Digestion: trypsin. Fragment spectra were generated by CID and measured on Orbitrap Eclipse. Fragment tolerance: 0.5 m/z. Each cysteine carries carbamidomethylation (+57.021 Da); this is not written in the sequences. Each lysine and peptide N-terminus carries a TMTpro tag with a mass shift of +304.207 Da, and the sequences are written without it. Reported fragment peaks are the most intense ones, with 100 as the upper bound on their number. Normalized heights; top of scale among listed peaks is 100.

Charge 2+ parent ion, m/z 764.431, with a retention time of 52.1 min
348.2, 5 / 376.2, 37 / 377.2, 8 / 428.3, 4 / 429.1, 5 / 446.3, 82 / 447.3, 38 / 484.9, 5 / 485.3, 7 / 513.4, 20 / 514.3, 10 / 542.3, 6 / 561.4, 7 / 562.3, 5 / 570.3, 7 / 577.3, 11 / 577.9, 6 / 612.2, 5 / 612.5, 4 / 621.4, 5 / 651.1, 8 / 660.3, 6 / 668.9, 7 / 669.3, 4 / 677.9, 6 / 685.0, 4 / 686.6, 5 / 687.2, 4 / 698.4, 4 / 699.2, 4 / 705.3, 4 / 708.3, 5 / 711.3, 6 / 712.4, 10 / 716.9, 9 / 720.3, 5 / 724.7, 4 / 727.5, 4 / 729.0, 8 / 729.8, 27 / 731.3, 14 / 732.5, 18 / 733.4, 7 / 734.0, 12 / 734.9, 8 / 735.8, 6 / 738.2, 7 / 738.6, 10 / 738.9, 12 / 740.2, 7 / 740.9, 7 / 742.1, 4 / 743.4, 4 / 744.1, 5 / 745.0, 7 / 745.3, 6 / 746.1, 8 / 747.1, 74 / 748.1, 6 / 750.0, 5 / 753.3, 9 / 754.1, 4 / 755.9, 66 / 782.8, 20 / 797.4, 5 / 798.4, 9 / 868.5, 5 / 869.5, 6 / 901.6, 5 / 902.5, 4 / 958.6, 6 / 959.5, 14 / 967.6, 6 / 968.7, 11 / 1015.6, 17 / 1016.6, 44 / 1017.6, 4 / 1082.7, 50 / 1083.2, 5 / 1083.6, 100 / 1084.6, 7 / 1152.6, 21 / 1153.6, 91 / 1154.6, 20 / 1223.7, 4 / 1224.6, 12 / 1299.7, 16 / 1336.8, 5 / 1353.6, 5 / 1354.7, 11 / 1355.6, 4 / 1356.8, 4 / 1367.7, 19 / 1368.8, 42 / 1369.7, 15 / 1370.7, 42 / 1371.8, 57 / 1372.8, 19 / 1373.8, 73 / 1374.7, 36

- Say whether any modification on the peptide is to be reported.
  No, nothing to report.

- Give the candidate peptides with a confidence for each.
  AHGGGIAVDASLR 0.99

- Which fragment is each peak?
  376.2 = b1, 377.2 = b1 iso1, 428.3 = y4-H2O, 446.3 = y4, 485.3 = a2, 513.4 = b2, 542.3 = a3, 561.4 = y5, 570.3 = b3, 577.3 = b10²⁺ or y12²⁺, 660.3 = y6, 731.3 = y7, 797.4 = b6, 868.5 = b7, 901.6 = y9, 958.6 = y10, 967.6 = b8, 1015.6 = y11, 1082.7 = b9, 1152.6 = y12, 1153.6 = b10, 1154.6 = b10 iso1

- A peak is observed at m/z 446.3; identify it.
  m/z 446.3 is due to y4, that is, the last 4 residues (ASLR), charge 1+.

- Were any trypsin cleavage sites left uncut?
  There are none.